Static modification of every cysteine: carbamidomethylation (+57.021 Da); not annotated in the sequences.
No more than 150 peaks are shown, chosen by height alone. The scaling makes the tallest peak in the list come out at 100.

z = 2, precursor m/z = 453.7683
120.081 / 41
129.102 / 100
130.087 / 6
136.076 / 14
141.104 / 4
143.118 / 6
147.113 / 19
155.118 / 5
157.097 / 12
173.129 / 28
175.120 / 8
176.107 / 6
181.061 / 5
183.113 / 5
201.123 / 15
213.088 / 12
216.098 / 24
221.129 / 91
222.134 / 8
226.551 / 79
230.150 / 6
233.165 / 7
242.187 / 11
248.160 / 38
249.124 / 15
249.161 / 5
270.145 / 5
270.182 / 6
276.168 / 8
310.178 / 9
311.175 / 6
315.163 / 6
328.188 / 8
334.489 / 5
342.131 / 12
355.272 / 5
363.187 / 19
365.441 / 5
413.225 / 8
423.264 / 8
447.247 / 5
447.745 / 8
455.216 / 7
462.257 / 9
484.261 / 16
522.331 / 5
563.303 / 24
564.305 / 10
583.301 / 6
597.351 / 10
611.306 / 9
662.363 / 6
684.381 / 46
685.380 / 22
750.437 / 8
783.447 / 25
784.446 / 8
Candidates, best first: {"GVEVVLYK": "confident, 98%"}
Precursor mass error: -0.2 ppm; Bond coverage: 5 of 7; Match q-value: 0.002; Measured neutral mass: 905.522 Da
Fragment matches:
129.102,a2
147.113,y1
136.076,immonium Y
157.097,b2
597.351,b6
310.178,y2
750.437,y6
328.188,internal VEV
423.264,y3
130.087,y1-NH3
522.331,y4
Likely also present: TFLSQVSIAHTR [z=3] - y1 175.120, b2 249.124, y2 276.168, y3 413.225, y4 484.261, y6 684.381, y7 783.447

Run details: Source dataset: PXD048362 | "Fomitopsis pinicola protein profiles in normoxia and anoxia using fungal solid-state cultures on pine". The origin of the sample is Fomitopsis pinicola. Proteolytic enzyme: trypsin. Instrument = Orbitrap Exploris 480.